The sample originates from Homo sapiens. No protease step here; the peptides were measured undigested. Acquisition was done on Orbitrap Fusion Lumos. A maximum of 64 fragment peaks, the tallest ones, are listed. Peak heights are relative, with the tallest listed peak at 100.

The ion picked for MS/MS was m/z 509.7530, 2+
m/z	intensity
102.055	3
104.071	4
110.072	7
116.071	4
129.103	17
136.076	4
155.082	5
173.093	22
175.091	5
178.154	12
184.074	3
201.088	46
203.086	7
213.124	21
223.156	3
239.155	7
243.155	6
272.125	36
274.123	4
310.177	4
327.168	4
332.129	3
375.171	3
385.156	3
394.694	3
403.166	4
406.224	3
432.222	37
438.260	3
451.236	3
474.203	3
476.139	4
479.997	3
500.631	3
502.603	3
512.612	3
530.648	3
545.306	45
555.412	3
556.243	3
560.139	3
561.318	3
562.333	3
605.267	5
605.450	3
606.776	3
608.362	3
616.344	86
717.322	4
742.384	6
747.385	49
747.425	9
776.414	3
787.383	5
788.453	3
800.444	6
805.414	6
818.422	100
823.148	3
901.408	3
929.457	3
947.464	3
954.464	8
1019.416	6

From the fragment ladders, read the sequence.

The neutral mass calculated from the precursor m/z 509.7530 and charge 2+ is 1017.491 Da.

Starting from water plus a proton (19.018), the y series reads from the C-terminus:
y 432.222: +413.204 = a gap that this step does not resolve
y 545.306: +113.084 = L/I
y 616.344: +71.038 = A
y 747.385: +131.041 = M
y 818.422: +71.037 = A
y 947.464: +129.042 = E
Step from the last y ion to MH+: 71.03 = A

Reading from the N-terminal end, the b series starts at a proton (1.007):
b2 201.088: +200.081 = a gap, perhaps A + E, or C + P
b3 272.125: +71.037 = A
b4 403.166: +131.041 = M
b5 474.203: +71.037 = A
b 929.457: +455.254 = a gap that this step does not resolve
Step from the last b ion to MH+ less water: 71.03 = A

Between the cleavages of b 929.457 and y 432.222, by the precursor mass: 342.17 = a gap, perhaps R + W

From these steps alone: AEAMAL[342.17]A. L is written for L/I.

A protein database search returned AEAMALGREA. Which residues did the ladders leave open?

GRE weighs 342.165, for the gap of 342.17.
Whole peptide: calculated 1017.491 Da, measured 1017.491.

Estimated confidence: high
Assignments: [(818.422, "y(8)"), (616.344, "y(6)"), (747.385, "y(7)"), (201.088, "b(2)"), (545.306, "y(5)"), (432.222, "y(4)"), (272.125, "b(3)"), (173.093, "a(2)"), (203.086, "int. AM"), (175.091, "int. AM-28"), (403.166, "b(4)"), (274.123, "int. AMA"), (474.203, "b(5)"), (947.464, "y(9)"), (375.171, "a(4)"), (385.156, "b(4)-18"), (929.457, "b(9)"), (102.055, "immonium E"), (332.129, "int. EAM")]